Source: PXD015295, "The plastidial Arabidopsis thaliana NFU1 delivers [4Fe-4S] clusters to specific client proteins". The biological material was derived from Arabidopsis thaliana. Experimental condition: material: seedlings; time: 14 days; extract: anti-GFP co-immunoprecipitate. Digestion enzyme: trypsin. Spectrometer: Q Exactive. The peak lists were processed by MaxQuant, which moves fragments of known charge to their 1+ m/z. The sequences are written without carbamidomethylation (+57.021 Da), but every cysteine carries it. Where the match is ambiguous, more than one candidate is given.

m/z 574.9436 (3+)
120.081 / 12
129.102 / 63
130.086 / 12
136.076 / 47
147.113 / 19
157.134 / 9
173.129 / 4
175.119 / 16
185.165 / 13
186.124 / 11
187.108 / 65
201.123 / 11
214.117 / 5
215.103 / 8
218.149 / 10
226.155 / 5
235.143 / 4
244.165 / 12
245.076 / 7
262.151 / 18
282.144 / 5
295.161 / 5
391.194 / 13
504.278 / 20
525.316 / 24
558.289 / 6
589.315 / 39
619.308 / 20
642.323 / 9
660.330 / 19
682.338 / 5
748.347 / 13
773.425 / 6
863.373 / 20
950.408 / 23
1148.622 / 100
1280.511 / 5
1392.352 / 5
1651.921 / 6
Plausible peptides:
* KPPSYSISDEDLESR (almost certain, 99%)
Calculated mass: 1721.8108 Da | Bonds covered: 10 of 14 | Protein match: GCN5-related N-acetyltransferase 1, chloroplastic (SNAT2, Q9C666) | Observed mass: 1721.809 Da
Peaks accounted for: imm. Y 136.076; y1 175.119; b2 226.155; y2 262.151; PPS internal 282.144; y3 391.194; y4 504.278; y5 619.308; b6-H2O 642.323; b6 660.330; y6 748.347; b7 773.425; y7 863.373; y8 950.408